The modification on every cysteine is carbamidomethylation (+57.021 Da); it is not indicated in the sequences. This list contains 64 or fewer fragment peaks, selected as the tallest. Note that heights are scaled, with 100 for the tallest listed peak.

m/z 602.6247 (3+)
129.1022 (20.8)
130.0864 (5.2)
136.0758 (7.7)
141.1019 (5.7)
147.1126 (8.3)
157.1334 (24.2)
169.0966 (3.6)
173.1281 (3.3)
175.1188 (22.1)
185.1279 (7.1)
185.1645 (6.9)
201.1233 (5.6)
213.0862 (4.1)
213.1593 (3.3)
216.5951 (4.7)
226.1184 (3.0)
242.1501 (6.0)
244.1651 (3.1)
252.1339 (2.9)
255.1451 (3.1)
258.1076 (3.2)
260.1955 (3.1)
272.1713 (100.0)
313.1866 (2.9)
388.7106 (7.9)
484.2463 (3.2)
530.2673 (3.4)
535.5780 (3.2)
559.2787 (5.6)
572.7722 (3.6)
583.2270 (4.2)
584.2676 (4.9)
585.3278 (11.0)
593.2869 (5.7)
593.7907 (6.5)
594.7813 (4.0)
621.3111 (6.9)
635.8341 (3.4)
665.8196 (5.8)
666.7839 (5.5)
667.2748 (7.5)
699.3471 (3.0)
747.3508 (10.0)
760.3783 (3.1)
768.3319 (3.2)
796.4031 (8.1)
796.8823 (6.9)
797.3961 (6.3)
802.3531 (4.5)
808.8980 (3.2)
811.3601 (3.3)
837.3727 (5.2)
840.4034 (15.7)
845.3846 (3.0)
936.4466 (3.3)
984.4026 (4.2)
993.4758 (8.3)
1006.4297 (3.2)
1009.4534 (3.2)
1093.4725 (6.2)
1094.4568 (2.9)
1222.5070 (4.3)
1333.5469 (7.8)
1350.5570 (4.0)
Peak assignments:
ion	m/z
y1 +R	175.1188
y2 +P	272.1713
y4 +PD	484.2463
y5 +H	621.3111
y7 +TD	837.3727
y8 +V	936.4466
y13^2	747.3508
y14^2 +Q	811.3601
b2 +AI	185.1279
b3 +Q	313.1866
b11^2	593.2869
y2-NH3	255.1451
y14-H2O^2	802.3531
b11-H2O^2	584.2676
a2	157.1334
int VT-CO	173.1281
int VT	201.1233
int PD	213.0862
int IQ	242.1501
int QE	258.1076
b11^2+i	593.7907
Ranked matches:
  AIQESGFHVTDHPDPR (prob. 0.99)
Modified residues: none
Mass error: +1.7 ppm
Taxon: Mus musculus
Neutral mass: 1804.852 Da

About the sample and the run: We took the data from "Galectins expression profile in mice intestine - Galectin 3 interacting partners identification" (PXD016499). Sample from Mus musculus. Recorded for this sample: strain: C57BL/6; material: jejunum enterocytes. Proteins were cut into peptides with trypsin. Which fragmentation method? HCD.